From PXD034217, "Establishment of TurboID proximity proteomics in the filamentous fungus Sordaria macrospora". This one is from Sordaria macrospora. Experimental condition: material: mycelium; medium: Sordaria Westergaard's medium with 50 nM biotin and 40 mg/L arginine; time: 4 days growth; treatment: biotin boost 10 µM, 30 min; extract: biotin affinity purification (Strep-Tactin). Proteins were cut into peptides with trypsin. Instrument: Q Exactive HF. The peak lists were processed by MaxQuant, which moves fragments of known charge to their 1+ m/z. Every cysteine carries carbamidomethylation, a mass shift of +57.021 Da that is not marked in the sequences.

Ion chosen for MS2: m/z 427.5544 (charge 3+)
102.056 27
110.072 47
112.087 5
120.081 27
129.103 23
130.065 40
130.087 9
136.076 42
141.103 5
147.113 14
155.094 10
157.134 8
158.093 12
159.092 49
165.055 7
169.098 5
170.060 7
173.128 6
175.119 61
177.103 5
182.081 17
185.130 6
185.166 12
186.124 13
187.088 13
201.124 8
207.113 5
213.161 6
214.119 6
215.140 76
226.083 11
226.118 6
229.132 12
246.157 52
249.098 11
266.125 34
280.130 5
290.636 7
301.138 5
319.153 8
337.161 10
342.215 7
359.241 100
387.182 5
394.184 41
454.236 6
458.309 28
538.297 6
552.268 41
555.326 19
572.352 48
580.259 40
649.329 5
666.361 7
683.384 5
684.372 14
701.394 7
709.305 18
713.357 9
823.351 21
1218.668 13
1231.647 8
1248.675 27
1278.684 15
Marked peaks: 175.119 y1, 246.157 y2, 359.241 y3, 458.309 y4, 572.352 y5, 701.394 y6, 266.125 b2, 337.161 b3, 394.184 b4, 580.259 b5, 290.636 b5²⁺, 709.305 b6, 823.351 b7, 158.093 y1-NH3, 229.132 y2-NH3, 342.215 y3-NH3, 555.326 y5-NH3, 683.384 y6-H2O, 684.372 y6-NH3, 249.098 b2-NH3, 319.153 b3-H2O, 552.268 a5, 157.134 internal-LA-CO, 185.130 internal-LA, 185.166 internal-VL-CO, 186.124 internal-NV-CO, 213.161 internal-VL, 214.119 internal-NV, 102.056 imm(E), 110.072 imm(H), 112.087 imm(R-NH3), 159.092 imm(W)
Candidates:
1. HQAGWENVLAR (confidence 99%)
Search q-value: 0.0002; Source protein: Saccharopine dehydrogenase [NAD(+), L-lysine-forming] (SMACR_02849, A0A8S8ZV45); Location: 213-223; Measured neutral mass: 1279.641 Da; Order not fixed by the main ion series: H1-Q2